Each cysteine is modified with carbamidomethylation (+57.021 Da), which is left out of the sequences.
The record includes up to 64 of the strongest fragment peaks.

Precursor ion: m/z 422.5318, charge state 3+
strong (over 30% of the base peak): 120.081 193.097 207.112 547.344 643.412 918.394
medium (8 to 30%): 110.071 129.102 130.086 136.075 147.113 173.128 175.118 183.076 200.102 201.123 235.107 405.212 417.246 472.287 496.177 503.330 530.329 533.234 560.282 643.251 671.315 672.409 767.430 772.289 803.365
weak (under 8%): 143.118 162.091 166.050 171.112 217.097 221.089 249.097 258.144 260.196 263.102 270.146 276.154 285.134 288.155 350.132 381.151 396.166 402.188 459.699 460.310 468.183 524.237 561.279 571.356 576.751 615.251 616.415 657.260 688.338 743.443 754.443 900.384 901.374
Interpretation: ISFDDQHFEK
P(correct): 99%
Other possibilities: none in contention
Modified residues: none
Molecular formula: C57H80N14O19
Protein: Kinesin-like protein KIF1A (KIF1A, Q12756)
Neutral mass: 1264.574 Da
Explained peaks:
immonium H 110.071
immonium F 120.081
y1-H2O 129.102
y1-NH3 130.086
y1 147.113
a2 173.128
b2 201.123
y2-H2O 258.144
y2 276.154
int SFD 350.132
int DQH 381.151
y6^2 402.188
y3-H2O 405.212
y7^2 459.699
int DDQH 496.177
y8^2 533.234
y4 560.282
y9^2 576.751
y5-NH3 671.315
y5 688.338
y6 803.365
y7-H2O 900.384
y7-NH3 901.374
y7 918.394

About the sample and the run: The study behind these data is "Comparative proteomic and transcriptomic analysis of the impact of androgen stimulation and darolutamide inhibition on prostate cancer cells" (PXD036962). The origin of the sample is Homo sapiens. Recorded for this sample: strain: VCaP; material: prostate cancer cell line. Protein digestion was performed with trypsin. Acquired on Q Exactive Plus with HCD.